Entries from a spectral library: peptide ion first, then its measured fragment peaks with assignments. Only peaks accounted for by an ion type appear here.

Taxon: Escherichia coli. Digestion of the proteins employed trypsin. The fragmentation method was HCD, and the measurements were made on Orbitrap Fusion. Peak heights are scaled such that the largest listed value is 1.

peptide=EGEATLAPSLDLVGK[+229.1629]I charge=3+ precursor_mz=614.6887
[157.097,0.084][int. VG] [167.081,0.097][int. PS-H2O] [169.061,0.082][b2-H2O] [185.092,0.149][int. PS] [187.071,0.092][b2]
[201.087,0.087][int. EA] [201.123,0.146][int. SL] [215.139,0.062][int. TL] [229.118,0.115][int. LD] [258.108,0.109][int. GEA]
[280.165,0.118][int. PSL-H2O] [298.103,0.182][b3-H2O] [298.176,0.068][int. PSL] [316.114,0.086][b3] [316.150,0.069][int. SLD]
[369.140,0.102][b4-H2O] [387.151,0.069][b4] [413.203,0.920][int. PSLD] [470.188,0.230][b5-H2O] [526.287,0.117][int. PSLDL]
[583.272,0.281][b6-H2O] [601.282,0.119][b6] [645.455,1.000][y4] [654.309,0.369][b7-H2O] [672.319,0.266][b7]
[758.539,0.202][y5] [873.566,0.226][y6] [1084.514,0.070][b11]
ID confidence: high, 99%